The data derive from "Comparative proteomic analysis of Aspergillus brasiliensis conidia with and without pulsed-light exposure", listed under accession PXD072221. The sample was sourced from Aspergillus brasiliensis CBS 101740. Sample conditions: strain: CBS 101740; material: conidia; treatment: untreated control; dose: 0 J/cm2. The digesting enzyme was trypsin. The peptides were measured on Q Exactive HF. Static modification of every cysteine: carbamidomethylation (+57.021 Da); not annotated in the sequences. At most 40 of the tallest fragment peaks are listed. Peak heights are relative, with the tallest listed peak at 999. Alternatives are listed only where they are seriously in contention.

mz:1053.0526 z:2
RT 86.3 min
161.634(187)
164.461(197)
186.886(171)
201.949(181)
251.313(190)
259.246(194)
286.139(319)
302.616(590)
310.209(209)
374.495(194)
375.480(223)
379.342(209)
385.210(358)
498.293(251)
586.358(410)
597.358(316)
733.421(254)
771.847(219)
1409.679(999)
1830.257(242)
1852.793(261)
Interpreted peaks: y6 = 586.358 | y7 +F = 733.421 | y12 = 1409.679 | b3 +GVE = 286.139 | b4 +V = 385.210 | b5 +L = 498.293 | b6 +V = 597.358
Matches:
1. GVEVLVVPWDYDFPTLAGK: 0.90
Monoisotopic mass: 2104.0881 Da
Mass error: +1.2 ppm
Share of listed intensity explained: 47%
Bonds covered: 7 of 18
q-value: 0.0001
Protein: Pyrimidine-specific carbamoyl phosphate synthase-aspartate carbamoyl transferase (ASPBRDRAFT_28713, A0A1L9UPP6)
Position in protein: 287-305
Stretches of unproven order: G1-E3, P8-D12, P14-K19